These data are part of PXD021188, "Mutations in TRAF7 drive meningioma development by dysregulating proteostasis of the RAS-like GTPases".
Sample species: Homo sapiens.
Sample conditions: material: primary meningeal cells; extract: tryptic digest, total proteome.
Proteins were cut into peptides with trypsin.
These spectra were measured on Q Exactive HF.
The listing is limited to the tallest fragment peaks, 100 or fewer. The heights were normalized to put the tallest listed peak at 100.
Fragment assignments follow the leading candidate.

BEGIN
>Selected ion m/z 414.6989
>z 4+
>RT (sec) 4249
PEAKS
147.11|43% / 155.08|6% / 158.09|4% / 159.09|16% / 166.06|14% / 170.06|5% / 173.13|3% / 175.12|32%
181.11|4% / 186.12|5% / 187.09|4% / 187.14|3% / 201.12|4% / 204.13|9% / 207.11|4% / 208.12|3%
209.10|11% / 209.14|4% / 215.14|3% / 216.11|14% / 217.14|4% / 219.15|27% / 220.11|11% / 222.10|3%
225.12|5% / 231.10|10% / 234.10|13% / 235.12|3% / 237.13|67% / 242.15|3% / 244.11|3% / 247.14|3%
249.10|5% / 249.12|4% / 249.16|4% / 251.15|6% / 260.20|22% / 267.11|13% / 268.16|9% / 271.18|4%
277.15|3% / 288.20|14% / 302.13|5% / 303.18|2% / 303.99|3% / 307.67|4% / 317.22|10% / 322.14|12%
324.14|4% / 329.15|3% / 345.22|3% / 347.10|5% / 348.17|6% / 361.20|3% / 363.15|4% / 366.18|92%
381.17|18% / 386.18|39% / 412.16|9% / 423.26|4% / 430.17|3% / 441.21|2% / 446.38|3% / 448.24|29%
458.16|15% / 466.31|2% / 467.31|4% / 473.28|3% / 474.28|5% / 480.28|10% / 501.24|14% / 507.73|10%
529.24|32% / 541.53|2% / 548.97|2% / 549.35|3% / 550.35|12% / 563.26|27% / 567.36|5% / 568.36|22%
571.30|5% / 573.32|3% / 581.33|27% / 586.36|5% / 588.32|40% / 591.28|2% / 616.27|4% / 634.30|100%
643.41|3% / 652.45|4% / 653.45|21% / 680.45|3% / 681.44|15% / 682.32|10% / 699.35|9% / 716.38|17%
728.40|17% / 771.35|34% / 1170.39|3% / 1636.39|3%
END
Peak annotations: {"y1": 175.12, "y2": 288.20, "y3": 448.24, "y4": 563.26, "y5": 634.30, "y6": 771.35, "y6(2+)": 386.18, "y8(2+)": 507.73, "b2": 237.13, "b3": 366.18, "b4": 529.24, "y1-17": 158.09, "y2-17": 271.18, "b3-18": 348.17, "a2": 209.14, "a4": 501.24, "int HA-28": 181.11, "int HA": 209.10, "int GW-28": 216.11, "int GW": 244.11, "int HE-18": 249.10, "int YL-28": 249.16, "int HE": 267.11, "int YL": 277.15, "int ADC[+57.0215]": 347.10, "int GWH": 381.17, "int HEY-18": 412.16, "int HEY": 430.17, "imm(W)": 159.09}
Candidate: VHEYLGWHADC[+57.0215]IR
Estimated probability: 0.99
Calculated mass: 1654.7674 Da
Precursor mass error: -0.6 ppm
Share of listed intensity explained: 52%
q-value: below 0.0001
Precursor neutral mass: 1654.766 Da
Residues the ladder does not order: V1-H2, G6-W7